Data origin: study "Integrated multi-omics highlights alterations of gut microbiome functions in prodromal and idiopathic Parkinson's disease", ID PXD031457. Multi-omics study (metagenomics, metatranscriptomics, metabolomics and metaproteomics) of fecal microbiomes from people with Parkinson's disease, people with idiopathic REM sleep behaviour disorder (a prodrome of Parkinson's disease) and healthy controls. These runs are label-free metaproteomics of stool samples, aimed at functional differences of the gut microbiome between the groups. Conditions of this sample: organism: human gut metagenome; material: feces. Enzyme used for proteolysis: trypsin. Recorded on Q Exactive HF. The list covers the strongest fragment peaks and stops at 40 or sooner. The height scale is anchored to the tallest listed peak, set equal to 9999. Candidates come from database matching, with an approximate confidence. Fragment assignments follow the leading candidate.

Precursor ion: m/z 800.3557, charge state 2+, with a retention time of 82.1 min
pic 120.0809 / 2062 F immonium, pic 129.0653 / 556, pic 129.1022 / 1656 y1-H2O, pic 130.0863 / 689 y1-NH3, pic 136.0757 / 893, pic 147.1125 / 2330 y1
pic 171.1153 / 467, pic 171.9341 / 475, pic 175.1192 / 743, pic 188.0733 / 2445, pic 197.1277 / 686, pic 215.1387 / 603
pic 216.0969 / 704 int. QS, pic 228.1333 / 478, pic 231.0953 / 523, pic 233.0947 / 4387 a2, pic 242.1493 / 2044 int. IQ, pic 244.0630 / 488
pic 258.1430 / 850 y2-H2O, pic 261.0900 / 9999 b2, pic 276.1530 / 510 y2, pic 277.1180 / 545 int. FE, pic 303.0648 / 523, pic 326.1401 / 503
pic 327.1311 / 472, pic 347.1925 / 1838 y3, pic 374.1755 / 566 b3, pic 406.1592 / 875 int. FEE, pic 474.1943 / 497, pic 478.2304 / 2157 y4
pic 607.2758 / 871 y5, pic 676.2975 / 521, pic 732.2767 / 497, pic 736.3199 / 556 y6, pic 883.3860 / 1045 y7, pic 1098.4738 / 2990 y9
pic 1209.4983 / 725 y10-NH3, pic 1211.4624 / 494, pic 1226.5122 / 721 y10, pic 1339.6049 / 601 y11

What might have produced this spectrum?
1) MEIQSQFEEMAEK 0.99

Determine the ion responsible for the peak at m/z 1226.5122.
It is y10 at m/z 1226.5122: the last 10 residues (QSQFEEMAEK), charge 1+.

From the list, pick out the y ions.
y1, y2, y3, y4, y5, y6, y7, y9, y10 and y11.

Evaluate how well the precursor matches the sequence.
The m/z calculates to 800.3551, so the error is +0.8 ppm.

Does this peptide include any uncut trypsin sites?
No.